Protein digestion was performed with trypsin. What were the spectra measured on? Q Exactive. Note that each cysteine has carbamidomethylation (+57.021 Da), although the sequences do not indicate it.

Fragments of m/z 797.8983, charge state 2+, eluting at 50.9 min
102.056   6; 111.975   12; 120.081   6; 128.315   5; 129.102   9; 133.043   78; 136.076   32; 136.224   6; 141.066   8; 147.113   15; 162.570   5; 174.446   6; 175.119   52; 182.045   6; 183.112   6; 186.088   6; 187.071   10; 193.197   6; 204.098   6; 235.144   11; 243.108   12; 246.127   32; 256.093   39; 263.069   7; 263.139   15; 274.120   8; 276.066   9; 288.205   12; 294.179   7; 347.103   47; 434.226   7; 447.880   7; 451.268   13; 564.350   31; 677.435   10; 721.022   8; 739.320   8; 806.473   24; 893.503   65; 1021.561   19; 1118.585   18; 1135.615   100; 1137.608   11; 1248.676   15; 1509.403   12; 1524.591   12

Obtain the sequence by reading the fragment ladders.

With m/z 797.8983 and charge 2+, the precursor has a neutral mass of 1593.782 Da.

y ions: C-terminus first, starting mass water plus a proton (19.018):
y1 175.119: +156.101 = R
y2 288.205: +113.086 = L/I
y3 451.268: +163.063 = Y
y4 564.350: +113.082 = L/I
y5 677.435: +113.085 = L/I
y6 806.473: +129.038 = E
y7 893.503: +87.030 = S
y8 1021.561: +128.058 = Q
y9 1135.615: +114.054 = N
Remaining mass between the last y ion and MH+: 459.17 = a stretch of undetermined residues

The b ions, taken from the N-terminus, build up from a proton (1.007):
b ion 187.071: +186.064 = perhaps W, or A + D, or E + G (order unknown)
b ion 347.103: +160.032 = C(+57.02)

Across the two ladders, b 347.103 to the complement of y 1135.615: 113.08 = L/I

Partial sequence: [186.064]CLNQSELLYLR. L is written for L/I.

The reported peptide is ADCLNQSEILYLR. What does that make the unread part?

The gap of 186.064 is AD, calculated 186.064.
Peptide mass: 1593.782 Da (calculated).

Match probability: 0.99
Identified fragments:
102.056	immonium E
133.043	immonium C(cam)
136.076	immonium Y
175.119	y(1)
187.071	b(2)
243.108	internal-NQ
246.127	internal-CL-CO
274.120	internal-CL
276.066	internal-DC
288.205	y(2)
347.103	b(3)
451.268	y(3)
564.350	y(4)
677.435	y(5)
806.473	y(6)
893.503	y(7)
1021.561	y(8)
1118.585	y(9)-NH3
1135.615	y(9)
1248.676	y(10)